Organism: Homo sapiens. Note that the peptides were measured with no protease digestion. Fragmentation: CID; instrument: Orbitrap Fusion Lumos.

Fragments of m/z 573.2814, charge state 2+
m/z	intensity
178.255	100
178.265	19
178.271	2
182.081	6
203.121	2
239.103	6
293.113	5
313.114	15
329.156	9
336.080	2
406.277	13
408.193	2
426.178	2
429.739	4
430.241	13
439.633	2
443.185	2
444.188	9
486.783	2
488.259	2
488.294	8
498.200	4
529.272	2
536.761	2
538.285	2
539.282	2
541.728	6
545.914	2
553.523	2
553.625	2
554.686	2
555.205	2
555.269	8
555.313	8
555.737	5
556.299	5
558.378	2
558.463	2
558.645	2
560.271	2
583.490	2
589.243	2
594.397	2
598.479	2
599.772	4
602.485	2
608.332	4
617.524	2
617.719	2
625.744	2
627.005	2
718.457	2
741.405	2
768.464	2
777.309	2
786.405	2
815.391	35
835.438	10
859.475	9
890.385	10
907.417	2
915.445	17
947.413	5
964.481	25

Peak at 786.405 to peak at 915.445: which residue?
The gap is 129.040, which matches glutamate (E), residue mass 129.043.

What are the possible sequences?
VMEKSFLEY
Probability: 99%

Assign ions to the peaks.
182.081 [y1], 203.121 [a2], 293.113 [y2-H2O], 488.259 [b4], 786.405 [y6], 835.438 [b7], 915.445 [y7], 964.481 [b8]